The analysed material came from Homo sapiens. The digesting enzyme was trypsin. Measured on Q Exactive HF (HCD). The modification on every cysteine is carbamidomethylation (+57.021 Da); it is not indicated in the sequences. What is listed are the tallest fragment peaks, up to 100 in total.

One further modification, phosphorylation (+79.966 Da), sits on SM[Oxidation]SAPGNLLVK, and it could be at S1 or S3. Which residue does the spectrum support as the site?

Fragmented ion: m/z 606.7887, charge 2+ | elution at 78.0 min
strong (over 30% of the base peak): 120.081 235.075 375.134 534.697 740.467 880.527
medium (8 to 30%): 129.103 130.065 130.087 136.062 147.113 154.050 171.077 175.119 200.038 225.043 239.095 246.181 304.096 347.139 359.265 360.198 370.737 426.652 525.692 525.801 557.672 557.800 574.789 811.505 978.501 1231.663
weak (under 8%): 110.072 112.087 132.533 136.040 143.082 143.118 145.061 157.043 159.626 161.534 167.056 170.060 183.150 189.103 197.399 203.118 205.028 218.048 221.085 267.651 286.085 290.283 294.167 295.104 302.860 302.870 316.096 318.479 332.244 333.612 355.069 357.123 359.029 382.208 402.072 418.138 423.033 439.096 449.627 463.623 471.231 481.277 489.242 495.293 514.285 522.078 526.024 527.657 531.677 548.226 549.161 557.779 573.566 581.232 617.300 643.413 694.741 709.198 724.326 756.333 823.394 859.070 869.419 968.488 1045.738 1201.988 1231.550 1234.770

The observation of b2 at 235.075 and y9 at 978.501 is consistent with S3 and inconsistent with S1. So it is S3: SM[Oxidation]S[Phospho]APGNLLVK.

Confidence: 99%
Peak labels: y7 740.467; b4-98 375.134; b2 235.075; y9-98 880.527; precursor-98^2 557.800; b3-98 304.096; y1 147.113; y9 978.501; y1-18 129.103; b2-64 171.077; y1-17 130.087; y8 811.505; y2 246.181; y7^2 370.737; y3 359.265; precursor-64^2 574.789; y10-98^2 514.285; int(PGNL) 382.208; int(PGNLL) 495.293; b3 402.072; y6 643.413; b8-98 756.333; b10-98 968.488; b9-98 869.419